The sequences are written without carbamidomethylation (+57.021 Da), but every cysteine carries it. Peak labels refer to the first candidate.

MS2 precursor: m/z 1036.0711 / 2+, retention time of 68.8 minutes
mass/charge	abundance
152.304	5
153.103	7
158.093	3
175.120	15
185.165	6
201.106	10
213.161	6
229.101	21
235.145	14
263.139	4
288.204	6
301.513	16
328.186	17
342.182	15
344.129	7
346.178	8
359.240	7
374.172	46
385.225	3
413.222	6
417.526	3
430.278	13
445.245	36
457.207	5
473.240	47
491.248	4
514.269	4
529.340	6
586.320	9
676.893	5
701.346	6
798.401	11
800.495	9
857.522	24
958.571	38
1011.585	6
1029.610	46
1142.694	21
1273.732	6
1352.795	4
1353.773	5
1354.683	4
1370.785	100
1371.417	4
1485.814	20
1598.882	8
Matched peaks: 175.120 (y1) | 288.204 (y2) | 359.240 (y3) | 430.278 (y4) | 529.340 (y5) | 800.495 (y8) | 857.522 (y9) | 958.571 (y10) | 1029.610 (y11) | 1142.694 (y12) | 1273.732 (y13) | 1370.785 (y14) | 1485.814 (y15) | 1598.882 (y16) | 374.172 (b3) | 473.240 (b4) | 586.320 (b5) | 701.346 (b6) | 798.401 (b7) | 158.093 (y1-NH3) | 1011.585 (y11-H2O) | 1353.773 (y14-NH3) | 676.893 (y14-H2O^2) | 346.178 (a3) | 445.245 (a4) | 185.165 (int(VL-CO)) | 201.106 (int(PM-CO)) | 213.161 (int(VL)) | 229.101 (int(PM)) | 235.145 (int(VY-CO)) | 263.139 (int(VY)) | 328.186 (int(VLD)) | 344.129 (int(DPM)) | 413.222 (int(PMLA)) | 491.248 (int(YVLD)) | 514.269 (int(PMLAT))
Plausible peptides:
* (-17.03)-QVYVLDPMLATGGTLVAAIR - secure, 99%
Mods: cyclisation to pyroglutamate on the N-terminus
Formula: C94H155N23O27S
Bond coverage: 15 of 19
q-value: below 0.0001

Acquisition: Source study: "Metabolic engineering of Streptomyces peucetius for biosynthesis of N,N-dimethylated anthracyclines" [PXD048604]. The origin of the sample is Streptomyces peucetius subsp. caesius. enzyme=trypsin. The measurements used Q Exactive HF as the mass spectrometer and HCD for fragmentation.